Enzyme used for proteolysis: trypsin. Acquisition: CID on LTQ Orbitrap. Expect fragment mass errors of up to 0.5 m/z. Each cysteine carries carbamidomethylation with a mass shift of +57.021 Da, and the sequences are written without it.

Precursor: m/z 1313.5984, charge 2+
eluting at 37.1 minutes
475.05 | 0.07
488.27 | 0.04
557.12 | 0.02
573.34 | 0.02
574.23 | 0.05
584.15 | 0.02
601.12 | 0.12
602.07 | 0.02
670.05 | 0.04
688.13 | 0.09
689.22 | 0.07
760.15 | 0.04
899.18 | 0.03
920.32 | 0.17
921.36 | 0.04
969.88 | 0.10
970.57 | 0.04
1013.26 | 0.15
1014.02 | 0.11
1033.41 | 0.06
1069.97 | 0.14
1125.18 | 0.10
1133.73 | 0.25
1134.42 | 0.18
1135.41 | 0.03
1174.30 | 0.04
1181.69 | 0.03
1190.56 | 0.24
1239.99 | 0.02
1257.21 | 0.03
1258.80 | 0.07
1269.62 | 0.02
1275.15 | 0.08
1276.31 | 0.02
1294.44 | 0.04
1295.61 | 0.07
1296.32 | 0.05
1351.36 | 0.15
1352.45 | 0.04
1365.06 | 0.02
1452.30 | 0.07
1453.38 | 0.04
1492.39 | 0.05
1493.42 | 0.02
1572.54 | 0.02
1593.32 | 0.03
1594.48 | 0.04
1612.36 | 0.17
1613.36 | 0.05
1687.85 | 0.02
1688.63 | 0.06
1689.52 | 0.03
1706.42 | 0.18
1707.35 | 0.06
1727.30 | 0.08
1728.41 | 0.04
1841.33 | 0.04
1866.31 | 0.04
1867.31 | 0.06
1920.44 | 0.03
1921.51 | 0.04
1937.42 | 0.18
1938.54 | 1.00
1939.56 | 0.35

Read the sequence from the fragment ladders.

Converting the precursor at m/z 1313.5984 (2+) to neutral mass gives 2625.182 Da.

y ladder, starting at 19.018 for water plus a proton, read from the C-terminus:
y(n) 475.05: +456.03 = an unassigned stretch
y(n) 574.23: +99.18 = V
y(n) 760.15: +185.92 = a gap, perhaps W, or A + D, or E + G, or S + V
y(n) 920.32: +160.17 = C(+57.02)
y(n) 1033.41: +113.09 = L/I
y(n) 1134.42: +101.01 = T
y(n) 1294.44: +160.02 = C(+57.02)
y(n) 1351.36: +56.92 = G
y(n) 1452.30: +100.94 = T
y(n) 1612.36: +160.06 = C(+57.02)
y(n) 1727.30: +114.94 = D
y(n) 1841.33: +114.03 = N
y(n) 1938.54: +97.21 = P
MH+ - last y ion: 687.65 = an unassigned stretch

b series | from N-terminus | start H+ (1.007):
b(n) 488.27: +487.26 = an unassigned stretch
b(n) 601.12: +112.85 = L/I
b(n) 688.13: +87.01 = S
b(n) 899.18: +211.05 = a gap, perhaps N + P
b(n) 1174.30: +275.12 = a gap, perhaps C(+57.02) + D, or F + K/Q, or K/Q + M(+15.99)
b(n) 1492.39: +318.09 = an unassigned stretch
b(n) 1593.32: +100.93 = T
b(n) 1706.42: +113.10 = L/I
b(n) 1937.42: +231.00 = a gap, perhaps A + C(+57.02)

From b 1937.42, y 760.15 and the neutral mass: 70.37 = A
From b 1937.42, y 574.23 and the neutral mass: 115.55 = D

From these steps alone: [487.26 Da]LSPNDCTGCTLCADV[456.03 Da]. Each L may be isoleucine.

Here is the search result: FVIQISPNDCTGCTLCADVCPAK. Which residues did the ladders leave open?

The gap of 487.26 is FVIQ, calculated 487.279.
The gap of 456.03 is C(cam)PAK, calculated 456.215.
Total: 2625.170 Da calculated, 2625.182 Da from the precursor.

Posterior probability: 0.99
Annotated peaks: y4 at 475.05; y5 at 574.23; y7 at 760.15; y8 at 920.32; y9 at 1033.41; y10 at 1134.42; y11 at 1294.44; y12 at 1351.36; y13 at 1452.30; y14 at 1612.36; y15 at 1727.30; y16 at 1841.33; y17 at 1938.54; y17++ at 969.88; y18++ at 1013.26; y19++ at 1069.97; y20++ at 1133.73; y21++ at 1190.56; b4 at 488.27; b5 at 601.12; b6 at 688.13; b8 at 899.18; b10 at 1174.30; b13 at 1492.39; b14 at 1593.32; b15 at 1706.42; b17 at 1937.42; y5-NH3 at 557.12; y14-H2O at 1594.48; b5-NH3 at 584.15; b6-H2O at 670.05; b11-H2O at 1257.21; b15-H2O at 1688.63; y20-H2O++ or y20-NH3++ at 1125.18; b5 M+1 at 602.07; y10 M+1 at 1135.41; y12 M+1 at 1352.45; y13 M+1 at 1453.38; b13 M+1 at 1493.42; y14 M+1 at 1613.36; b15 M+1 at 1707.35; y15 M+1 at 1728.41; y17 M+1 at 1939.56